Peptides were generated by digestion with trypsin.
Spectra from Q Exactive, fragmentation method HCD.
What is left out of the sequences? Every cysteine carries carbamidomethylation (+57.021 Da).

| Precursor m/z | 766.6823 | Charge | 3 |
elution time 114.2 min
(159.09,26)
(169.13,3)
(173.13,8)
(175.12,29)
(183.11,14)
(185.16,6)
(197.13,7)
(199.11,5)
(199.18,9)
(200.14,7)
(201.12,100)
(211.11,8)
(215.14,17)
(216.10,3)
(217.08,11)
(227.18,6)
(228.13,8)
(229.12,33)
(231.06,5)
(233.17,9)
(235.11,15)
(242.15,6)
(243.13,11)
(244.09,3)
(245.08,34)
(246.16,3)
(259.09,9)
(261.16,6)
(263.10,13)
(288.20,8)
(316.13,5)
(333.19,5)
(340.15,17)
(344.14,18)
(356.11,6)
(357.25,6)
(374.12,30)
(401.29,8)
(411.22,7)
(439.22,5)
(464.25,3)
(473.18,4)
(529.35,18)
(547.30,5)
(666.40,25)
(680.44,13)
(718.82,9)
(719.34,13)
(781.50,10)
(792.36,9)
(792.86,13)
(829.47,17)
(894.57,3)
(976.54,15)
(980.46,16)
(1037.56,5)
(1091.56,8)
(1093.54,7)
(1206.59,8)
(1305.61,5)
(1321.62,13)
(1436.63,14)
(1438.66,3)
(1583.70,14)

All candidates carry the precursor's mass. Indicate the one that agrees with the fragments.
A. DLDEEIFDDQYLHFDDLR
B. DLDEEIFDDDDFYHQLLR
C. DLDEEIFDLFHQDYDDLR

Final answer: B, DLDEEIFDDDDFYHQLLR.

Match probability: 0.99
Fragment matches: 175.12 (y1) | 199.18 (internal-LL-CO) | 201.12 (a2) | 211.11 (b2-H2O) | 215.14 (internal-EI-CO) | 217.08 (internal-DE-CO) | 227.18 (internal-LL) | 229.12 (b2) | 231.06 (internal-DD) | 233.17 (internal-IF-CO) | 235.11 (internal-FD-CO) | 242.15 (internal-QL) | 243.13 (internal-EI) | 245.08 (internal-DE) | 259.09 (internal-EE) | 261.16 (internal-IF) | 263.10 (internal-FD) | 288.20 (y2) | 344.14 (b3) | 356.11 (internal-DEE-H2O) | 374.12 (internal-DEE) | 401.29 (y3) | 473.18 (b4) | 529.35 (y4) | 666.40 (y5) | 718.82 (y11 2+) | 792.36 (y12 2+) | 792.86 (y12 2+ 13C) | 829.47 (y6) | 976.54 (y7) | 1091.56 (y8) | 1206.59 (y9) | 1321.62 (y10) | 1436.63 (y11) | 1583.70 (y12)